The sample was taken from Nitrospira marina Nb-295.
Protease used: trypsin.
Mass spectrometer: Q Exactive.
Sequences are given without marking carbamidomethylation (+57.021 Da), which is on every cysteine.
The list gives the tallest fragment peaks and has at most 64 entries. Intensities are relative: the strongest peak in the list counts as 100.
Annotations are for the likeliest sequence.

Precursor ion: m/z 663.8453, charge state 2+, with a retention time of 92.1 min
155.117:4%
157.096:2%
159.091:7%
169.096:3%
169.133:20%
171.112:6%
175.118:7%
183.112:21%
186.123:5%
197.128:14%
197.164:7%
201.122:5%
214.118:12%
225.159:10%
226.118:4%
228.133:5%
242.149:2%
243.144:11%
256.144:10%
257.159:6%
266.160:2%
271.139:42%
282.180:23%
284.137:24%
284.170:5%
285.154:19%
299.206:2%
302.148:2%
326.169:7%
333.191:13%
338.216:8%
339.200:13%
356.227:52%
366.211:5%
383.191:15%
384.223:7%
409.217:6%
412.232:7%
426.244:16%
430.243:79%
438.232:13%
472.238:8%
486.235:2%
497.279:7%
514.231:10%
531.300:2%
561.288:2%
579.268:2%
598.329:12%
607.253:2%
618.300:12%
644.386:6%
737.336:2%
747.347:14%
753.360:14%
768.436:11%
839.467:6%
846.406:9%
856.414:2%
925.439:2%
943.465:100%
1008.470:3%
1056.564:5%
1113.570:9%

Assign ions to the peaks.
333.191: y2
430.243: y3
561.288: y4
618.300: y5
747.347: y6
943.465: y8
472.238: y8++
1113.570: y10
214.118: b3
271.139: b4
384.223: b5
412.232: y3-H2O
366.211: b5-H2O
186.123: a3
243.144: a4
356.227: a5
157.096: int GV
169.133: int PV-CO
171.112: int GL
197.128: int PV
256.144: int PW-CO
284.137: int PW
326.169: int PVE
383.191: int PVEG
514.231: int PVEGM
159.091: immonium W

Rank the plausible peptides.
GGVGLPVEGMPWK
Confidence: 99%
Could also be: none

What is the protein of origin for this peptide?
Cytochrome c domain-containing protein (NIDE0903, D8PBQ8, Nitrospira defluvii), residues 192 to 204; the same sequence is also encoded elsewhere (other genes: 1).